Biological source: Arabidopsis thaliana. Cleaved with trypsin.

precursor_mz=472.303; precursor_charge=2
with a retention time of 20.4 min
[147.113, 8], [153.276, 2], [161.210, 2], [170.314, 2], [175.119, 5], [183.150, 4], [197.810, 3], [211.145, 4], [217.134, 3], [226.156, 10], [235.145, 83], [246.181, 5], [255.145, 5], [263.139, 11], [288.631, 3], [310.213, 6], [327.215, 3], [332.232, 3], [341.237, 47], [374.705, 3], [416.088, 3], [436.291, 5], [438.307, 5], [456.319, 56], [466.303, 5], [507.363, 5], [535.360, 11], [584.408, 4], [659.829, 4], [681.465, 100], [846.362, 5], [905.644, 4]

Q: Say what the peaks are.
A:
- 147.113: y1 +K
- 246.181: y2 +V
- 456.319: y4 +PI
- 584.408: y5 +K
- 681.465: y6 +P
- 341.237: y6^2
- 263.139: b2 +YV
- 438.307: y4-H2O
- 235.145: a2
- 183.150: int(PI-CO)
- 211.145: int(PI)
- 226.156: int(PK)
- 310.213: int(PIV)
- 436.291: int(PKPI)
- 535.360: int(PKPIV)

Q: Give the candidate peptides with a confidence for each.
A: YVPKPIVK
Estimated confidence: confident